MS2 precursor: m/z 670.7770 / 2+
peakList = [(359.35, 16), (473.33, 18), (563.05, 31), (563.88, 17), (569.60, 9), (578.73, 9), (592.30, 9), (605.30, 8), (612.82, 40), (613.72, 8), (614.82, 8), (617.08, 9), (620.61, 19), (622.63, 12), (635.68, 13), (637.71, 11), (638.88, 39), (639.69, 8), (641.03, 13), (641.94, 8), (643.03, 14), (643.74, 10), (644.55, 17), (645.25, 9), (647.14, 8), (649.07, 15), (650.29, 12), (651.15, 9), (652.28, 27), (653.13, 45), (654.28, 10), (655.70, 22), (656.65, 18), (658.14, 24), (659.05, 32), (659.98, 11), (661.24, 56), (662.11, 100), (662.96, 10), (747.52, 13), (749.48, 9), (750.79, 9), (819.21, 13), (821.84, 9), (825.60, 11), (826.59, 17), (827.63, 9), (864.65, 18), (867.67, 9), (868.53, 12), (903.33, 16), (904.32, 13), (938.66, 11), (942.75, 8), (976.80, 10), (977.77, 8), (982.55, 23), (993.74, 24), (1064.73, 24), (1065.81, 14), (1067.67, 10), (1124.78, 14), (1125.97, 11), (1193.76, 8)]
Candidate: M(ox)EAEDEFNPSR
Reliability: firm
Mods: oxidation on M1
Elemental formula: C54H81N15O23S
Share of listed intensity explained: 27%
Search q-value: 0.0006
Precursor neutral mass: 1339.539 Da
Interpreted peaks: 359.35 = y3 | 473.33 = y4 | 592.30 = b5 | 620.61 = y5 | 662.11 = parent-H2O++ | 749.48 = y6 | 864.65 = y7 | 868.53 = b7 | 982.55 = b8 | 993.74 = y8 | 1064.73 = y9 | 1065.81 = y9 M+1 | 1193.76 = y10

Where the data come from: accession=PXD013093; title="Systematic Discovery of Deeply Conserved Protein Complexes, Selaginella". Species: Selaginella moellendorffii. Conditions of this sample: run type: fraction series; material: green tissue; extract: native protein extract, size exclusion chromatography; fraction: SEC fraction 23. Digestion protease: trypsin. The spectra were recorded on Orbitrap Fusion Lumos. Low-resolution MS/MS; allow 0.5 m/z on fragment masses.